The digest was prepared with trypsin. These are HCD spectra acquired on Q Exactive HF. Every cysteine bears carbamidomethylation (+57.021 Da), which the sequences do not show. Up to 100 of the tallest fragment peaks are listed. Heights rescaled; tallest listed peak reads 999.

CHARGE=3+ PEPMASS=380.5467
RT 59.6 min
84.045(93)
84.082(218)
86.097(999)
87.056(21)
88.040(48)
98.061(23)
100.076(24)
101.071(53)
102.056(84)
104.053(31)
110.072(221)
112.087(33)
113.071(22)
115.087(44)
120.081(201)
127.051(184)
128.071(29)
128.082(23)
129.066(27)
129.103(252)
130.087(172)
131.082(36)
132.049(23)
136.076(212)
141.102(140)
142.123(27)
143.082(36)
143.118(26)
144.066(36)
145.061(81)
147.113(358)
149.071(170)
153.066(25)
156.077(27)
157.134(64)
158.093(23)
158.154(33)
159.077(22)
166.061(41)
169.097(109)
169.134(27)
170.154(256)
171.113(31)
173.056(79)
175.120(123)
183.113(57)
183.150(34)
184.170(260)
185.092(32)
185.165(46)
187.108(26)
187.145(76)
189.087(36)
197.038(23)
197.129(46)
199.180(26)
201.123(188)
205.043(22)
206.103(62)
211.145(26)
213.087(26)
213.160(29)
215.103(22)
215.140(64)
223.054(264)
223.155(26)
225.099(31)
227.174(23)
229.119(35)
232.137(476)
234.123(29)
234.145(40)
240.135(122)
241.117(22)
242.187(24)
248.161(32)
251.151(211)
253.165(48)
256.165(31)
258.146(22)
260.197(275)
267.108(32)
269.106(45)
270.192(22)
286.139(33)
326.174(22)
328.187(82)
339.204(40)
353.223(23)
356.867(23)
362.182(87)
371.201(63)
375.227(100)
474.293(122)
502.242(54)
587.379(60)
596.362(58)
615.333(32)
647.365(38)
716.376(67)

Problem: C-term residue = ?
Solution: The residue is lysine (K).

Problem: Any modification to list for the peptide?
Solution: No, none to report.

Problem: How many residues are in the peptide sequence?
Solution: Residues: 11.

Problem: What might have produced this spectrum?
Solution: APAAITLMHSK (confidence 0.99)

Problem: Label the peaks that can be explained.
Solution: K-NH3 immonium at 84.08; L/I immonium at 86.10; M immonium at 104.05; H immonium at 110.07; y1-H2O+ at 129.10; y1-NH3+ at 130.09; a2+ at 141.10; y1+ at 147.11; b2+ at 169.10; y2+ at 234.15; b3+ at 240.14; internal AAI at 256.17; y10+++ at 356.87; y3+ at 371.20; y4+ at 502.24; y5+ at 615.33; y6+ at 716.38